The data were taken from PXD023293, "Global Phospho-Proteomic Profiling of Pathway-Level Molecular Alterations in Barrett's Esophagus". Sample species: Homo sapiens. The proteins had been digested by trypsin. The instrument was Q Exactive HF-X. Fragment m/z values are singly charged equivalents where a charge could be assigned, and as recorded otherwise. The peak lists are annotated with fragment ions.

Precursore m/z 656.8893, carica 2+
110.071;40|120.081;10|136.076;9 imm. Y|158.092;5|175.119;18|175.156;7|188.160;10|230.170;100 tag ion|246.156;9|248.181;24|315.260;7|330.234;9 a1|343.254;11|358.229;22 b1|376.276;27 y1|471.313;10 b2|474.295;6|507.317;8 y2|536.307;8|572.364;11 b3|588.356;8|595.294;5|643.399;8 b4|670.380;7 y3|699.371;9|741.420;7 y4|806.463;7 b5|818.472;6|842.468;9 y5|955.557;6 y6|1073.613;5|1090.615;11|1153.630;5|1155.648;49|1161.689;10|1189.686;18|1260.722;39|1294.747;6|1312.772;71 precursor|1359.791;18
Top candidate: (tmt)-QLTAYMK(tmt) - 0.99
Modified residues: a TMT 6/10/11-plex tag on the N-terminus and a TMT 6/10/11-plex tag on K7
Theoretical neutral mass: 1311.7626 Da
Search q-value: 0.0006
Taxon: Homo sapiens